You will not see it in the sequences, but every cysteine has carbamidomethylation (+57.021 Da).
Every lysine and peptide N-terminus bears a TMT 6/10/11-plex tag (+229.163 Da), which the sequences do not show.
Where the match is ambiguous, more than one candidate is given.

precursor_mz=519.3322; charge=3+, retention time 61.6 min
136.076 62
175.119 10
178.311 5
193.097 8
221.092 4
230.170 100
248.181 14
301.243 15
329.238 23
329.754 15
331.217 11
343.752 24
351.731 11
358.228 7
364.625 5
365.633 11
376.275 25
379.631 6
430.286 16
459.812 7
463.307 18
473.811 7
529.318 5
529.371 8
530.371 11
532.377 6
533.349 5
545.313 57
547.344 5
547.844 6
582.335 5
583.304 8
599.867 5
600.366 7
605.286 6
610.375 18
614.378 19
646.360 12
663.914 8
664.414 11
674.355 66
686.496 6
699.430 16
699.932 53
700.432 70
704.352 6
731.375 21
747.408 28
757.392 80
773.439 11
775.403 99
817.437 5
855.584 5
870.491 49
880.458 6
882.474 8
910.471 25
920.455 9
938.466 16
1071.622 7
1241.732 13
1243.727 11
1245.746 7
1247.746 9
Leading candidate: VKPYFSK
Estimated confidence: 0.99
PTMs: only the fixed ones
Formula: C67[13C]12H125N12[15N]3O16
Error: +0.3 ppm
Share of listed intensity explained: 31%
Neutral mass: 1554.975 Da
Termini: one end was not made by the enzyme
Assigned peaks:
imm(Y): 136.076
intact tag: 230.170
a1: 301.243
b1: 329.238
b2++: 343.752
y1: 376.275
y2: 463.307
b4++: 473.811
b5++: 547.344
b5++ iso1: 547.844
y3: 610.375
y6++: 614.378
b2: 686.496
y4: 773.439
y5: 870.491

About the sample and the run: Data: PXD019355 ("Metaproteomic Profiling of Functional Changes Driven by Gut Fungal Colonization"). This sample is of Mus musculus origin. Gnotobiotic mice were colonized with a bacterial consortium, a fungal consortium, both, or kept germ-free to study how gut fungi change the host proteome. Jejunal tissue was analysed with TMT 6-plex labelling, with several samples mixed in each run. Experimental condition: material: jejunal tissue. Enzyme: trypsin. Instrument: Orbitrap Fusion Lumos (fragmentation by HCD).